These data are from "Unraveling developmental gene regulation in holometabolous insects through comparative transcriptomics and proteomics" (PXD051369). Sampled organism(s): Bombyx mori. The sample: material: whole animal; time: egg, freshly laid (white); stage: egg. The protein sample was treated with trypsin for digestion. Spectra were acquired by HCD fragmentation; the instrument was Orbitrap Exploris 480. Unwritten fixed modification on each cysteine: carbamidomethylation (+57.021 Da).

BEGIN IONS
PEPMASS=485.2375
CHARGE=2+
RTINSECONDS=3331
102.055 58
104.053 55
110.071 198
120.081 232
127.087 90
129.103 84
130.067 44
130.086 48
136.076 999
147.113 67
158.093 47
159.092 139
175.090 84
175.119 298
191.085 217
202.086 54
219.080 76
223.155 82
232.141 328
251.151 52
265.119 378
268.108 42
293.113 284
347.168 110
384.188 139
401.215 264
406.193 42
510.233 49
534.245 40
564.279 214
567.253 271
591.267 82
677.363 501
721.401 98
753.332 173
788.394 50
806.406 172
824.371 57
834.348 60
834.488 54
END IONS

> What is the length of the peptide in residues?
The peptide has 7 residues.

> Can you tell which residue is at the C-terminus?
Residue: arginine (R).

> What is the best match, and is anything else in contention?
YELYPER
Est. probability: 0.99

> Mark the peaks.
102.055 [E immonium], 136.076 [Y immonium], 158.093 [y1-NH3], 175.119 [y1], 265.119 [a2], 293.113 [b2], 384.188 [y3-NH3], 401.215 [y3], 406.193 [b3], 564.279 [y4], 677.363 [y5], 788.394 [y6-H2O], 806.406 [y6]

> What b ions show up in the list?
b2 and b3.

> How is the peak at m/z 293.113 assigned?
m/z 293.113 is identified as b2, representing the first 2 residues (YE), charge 1+.

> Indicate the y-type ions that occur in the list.
y1, y3, y4, y5 and y6.

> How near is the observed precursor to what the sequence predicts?
Error in ppm: +0.1 (calculated m/z 485.2374).